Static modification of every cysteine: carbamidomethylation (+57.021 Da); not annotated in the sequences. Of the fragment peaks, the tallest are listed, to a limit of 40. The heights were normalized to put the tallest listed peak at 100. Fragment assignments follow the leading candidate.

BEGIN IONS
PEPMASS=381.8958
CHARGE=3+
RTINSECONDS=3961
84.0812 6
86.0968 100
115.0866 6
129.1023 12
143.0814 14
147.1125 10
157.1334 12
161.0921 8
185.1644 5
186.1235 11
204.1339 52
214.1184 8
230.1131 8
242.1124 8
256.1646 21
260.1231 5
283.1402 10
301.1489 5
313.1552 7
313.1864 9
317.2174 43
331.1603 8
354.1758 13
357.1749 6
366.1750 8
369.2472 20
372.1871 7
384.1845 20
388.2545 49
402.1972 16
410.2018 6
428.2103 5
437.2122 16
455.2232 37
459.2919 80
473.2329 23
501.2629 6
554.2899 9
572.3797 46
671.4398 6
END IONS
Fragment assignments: {"147.1125": "y1 +K", "204.1339": "y2 +G", "317.2174": "y3 +L", "388.2545": "y4 +A", "459.2919": "y5 +A", "572.3797": "y6 +L", "671.4398": "y7 +V", "260.1231": "b3 +TSA", "331.1603": "b4 +A", "402.1972": "b5 +A", "473.2329": "b6 +A", "129.1023": "y1-H2O", "186.1235": "y2-H2O", "242.1124": "b3-H2O", "384.1845": "b5-H2O", "455.2232": "b6-H2O", "554.2899": "b7-H2O", "161.0921": "a2", "115.0866": "int. AA-CO", "143.0814": "int. AA", "214.1184": "int. AAA", "230.1131": "int. SAA", "256.1646": "int. LAA", "301.1489": "int. SAAA", "313.1864": "int. AAAV", "369.2472": "int. LAAL", "84.0812": "K-NH3 immonium", "86.0968": "L/I immonium"}
Proposed sequence: TSAAAAVLAALGK (99%)
PTMs: none; Calculated monoisotopic mass: 1142.6659 Da; Precursor mass error: -0.3 ppm; Intensity explained: 86%; Cleavages seen: 10 of 12; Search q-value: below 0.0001; Protein match: Coiled-coil domain-containing protein 16 (SMACR_06970, A0A8S8ZLI8); Protein positions: 359-371; Species: Sordaria macrospora

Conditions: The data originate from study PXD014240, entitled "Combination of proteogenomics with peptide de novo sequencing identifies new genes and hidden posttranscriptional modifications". The sample was prepared from Sordaria macrospora. Sample details: strain: R19027 (wild type); genotype: wild type; genome: PRJNA391581; material: mycelium; time: 7 days; medium: BMM liquid medium; method: trypsin digestion, pH 8. The digestion used trypsin.